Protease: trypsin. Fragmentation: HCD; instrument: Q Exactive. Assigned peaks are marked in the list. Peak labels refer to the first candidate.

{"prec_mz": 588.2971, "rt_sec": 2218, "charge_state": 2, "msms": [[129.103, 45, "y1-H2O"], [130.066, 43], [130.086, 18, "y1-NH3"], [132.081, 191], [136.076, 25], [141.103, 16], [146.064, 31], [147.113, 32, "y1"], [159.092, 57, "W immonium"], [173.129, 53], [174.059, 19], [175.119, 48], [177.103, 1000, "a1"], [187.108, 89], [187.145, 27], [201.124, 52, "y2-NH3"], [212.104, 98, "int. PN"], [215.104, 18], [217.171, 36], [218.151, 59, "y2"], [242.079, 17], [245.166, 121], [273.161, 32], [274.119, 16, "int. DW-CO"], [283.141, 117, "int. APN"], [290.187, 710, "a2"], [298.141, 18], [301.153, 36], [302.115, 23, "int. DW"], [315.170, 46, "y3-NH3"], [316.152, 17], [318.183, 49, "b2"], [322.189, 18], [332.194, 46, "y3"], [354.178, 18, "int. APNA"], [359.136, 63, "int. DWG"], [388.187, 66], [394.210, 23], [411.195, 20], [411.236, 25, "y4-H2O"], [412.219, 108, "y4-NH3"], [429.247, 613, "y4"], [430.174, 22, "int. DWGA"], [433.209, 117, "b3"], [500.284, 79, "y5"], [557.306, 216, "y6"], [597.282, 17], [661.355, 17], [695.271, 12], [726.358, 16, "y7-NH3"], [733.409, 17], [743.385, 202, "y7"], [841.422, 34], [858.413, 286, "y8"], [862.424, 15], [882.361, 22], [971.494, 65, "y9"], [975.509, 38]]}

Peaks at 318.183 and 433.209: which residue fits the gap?
The peaks are 115.026 apart, matching aspartate (D) with residue mass 115.027.

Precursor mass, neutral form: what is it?
The m/z less the proton mass (1.00728), all multiplied by 2, is 1174.580 Da.

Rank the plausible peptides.
[+57.0215]-FLDWGAPNAK
Reliability: 0.90
Alternative assignments: none

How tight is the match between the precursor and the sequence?
The calculated m/z equals 588.2958; accordingly, the error equals +2.2 ppm.

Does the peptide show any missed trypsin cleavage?
No site was missed.